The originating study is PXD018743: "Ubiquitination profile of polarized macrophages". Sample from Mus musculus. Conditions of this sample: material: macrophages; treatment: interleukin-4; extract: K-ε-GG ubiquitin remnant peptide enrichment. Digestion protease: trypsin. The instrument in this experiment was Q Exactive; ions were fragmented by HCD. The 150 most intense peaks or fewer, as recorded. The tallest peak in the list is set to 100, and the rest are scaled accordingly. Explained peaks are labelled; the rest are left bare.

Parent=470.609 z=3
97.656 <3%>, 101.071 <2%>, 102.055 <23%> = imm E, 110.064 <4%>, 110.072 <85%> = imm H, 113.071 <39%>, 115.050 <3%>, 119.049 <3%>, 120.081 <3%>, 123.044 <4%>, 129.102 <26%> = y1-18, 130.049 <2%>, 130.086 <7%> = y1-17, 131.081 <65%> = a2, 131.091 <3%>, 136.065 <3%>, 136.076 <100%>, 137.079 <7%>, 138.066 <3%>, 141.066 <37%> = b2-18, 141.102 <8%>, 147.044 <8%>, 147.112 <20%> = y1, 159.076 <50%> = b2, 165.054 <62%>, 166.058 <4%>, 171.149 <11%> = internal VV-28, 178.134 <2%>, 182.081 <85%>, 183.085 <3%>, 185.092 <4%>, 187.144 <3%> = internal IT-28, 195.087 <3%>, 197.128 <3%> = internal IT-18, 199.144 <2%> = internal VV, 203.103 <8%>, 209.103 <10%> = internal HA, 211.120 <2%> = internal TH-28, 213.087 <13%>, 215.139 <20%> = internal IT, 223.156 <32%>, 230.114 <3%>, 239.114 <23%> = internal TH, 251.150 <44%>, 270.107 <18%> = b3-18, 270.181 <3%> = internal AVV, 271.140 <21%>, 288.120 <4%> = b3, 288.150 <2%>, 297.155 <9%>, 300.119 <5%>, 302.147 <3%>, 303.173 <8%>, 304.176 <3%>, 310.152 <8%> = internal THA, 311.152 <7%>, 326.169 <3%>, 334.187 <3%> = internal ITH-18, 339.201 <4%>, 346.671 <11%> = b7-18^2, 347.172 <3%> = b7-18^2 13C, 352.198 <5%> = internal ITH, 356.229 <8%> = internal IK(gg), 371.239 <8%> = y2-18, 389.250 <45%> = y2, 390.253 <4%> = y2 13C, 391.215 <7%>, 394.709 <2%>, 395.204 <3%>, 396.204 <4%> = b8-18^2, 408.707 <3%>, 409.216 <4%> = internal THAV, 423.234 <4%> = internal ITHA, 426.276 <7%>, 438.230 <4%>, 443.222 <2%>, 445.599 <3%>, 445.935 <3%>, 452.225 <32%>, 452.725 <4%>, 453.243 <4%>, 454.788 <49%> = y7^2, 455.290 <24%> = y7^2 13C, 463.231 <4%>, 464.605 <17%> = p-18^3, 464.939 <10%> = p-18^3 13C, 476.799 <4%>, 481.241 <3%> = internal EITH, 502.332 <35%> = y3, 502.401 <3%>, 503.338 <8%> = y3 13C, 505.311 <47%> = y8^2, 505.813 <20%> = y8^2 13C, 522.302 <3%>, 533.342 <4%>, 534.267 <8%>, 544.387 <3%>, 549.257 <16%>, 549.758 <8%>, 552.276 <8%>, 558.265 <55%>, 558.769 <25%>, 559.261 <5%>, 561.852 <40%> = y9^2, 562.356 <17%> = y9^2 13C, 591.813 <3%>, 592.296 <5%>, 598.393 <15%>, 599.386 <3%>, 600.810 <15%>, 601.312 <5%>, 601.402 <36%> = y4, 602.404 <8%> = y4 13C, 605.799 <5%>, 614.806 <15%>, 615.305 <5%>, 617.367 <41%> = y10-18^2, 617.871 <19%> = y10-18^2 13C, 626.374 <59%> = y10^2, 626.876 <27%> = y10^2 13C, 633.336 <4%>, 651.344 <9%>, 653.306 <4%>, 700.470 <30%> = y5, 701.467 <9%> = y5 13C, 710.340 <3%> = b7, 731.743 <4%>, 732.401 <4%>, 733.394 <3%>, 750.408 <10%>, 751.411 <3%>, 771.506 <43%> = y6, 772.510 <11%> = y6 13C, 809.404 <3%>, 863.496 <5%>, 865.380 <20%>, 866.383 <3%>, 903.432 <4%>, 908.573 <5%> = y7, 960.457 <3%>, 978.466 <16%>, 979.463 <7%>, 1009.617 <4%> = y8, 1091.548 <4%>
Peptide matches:
  GTEITHAVVIK(gg)K	firm, 99%
PTMs: a diglycine remnant of ubiquitin on K11
Monoisotopic mass: 1408.8038 Da
Intensity explained: 54%
Bond coverage: 10 of 11
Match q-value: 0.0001
Protein's organism: Mus musculus
Precursor neutral mass: 1408.805 Da
Stretches of unproven order: G1-T2